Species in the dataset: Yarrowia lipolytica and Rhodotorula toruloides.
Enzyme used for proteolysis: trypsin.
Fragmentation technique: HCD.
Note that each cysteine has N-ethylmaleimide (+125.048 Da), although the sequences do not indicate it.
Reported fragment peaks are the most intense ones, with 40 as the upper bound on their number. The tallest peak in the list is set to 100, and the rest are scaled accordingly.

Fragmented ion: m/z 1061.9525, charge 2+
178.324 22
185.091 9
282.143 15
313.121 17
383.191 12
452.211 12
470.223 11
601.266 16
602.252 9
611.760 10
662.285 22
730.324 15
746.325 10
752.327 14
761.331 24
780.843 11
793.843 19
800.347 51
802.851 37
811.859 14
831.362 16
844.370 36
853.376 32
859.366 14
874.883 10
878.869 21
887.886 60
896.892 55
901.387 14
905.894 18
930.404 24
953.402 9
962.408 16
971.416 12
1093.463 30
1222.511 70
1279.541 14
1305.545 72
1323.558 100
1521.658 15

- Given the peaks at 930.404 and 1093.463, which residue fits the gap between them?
  Observed 163.059, residue mass 163.063, matched to tyrosine (Y).

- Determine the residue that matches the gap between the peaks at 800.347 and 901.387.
  The distance between the peaks is 101.040, which fits the residue mass of threonine (T), 101.048.

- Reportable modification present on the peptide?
  No, none to report.

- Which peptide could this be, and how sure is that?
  {"VDSPHGHEAYETPTTTSMY": "99%"}

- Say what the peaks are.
  1323.558 is b12, 1305.545 is b12-H2O, 1222.511 is b11, 896.892 is b17-H2O(2+), 800.347 is y7, 802.851 is b15-H2O(2+), 853.376 is b16-H2O(2+), 1093.463 is b10, 761.331 is b14(2+), 930.404 is b9, 662.285 is b12(2+), 905.894 is b17(2+), 313.121 is y2, 962.408 is b18-H2O(2+), 1521.658 is b14, 730.324 is b7, 752.327 is b14-H2O(2+), 811.859 is b15(2+), 859.366 is b8, 901.387 is y8, 971.416 is b18(2+), 611.760 is b11(2+), 185.091 is SP internal, 602.252 is y5

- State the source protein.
  glutamate--tRNA ligase (Rt10032_c15g5580, A0A511KMG1, Rhodotorula toruloides), residues 810 to 828 (other genes whose proteins hold it: 2).

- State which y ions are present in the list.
  y2, y5, y7 and y8.

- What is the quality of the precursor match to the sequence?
  theoretical_mz=1061.9548; error=-2.1 ppm.

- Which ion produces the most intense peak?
  The m/z 1323.558 peak is b12, meaning the first 12 residues (VDSPHGHEAYET), charge 1+.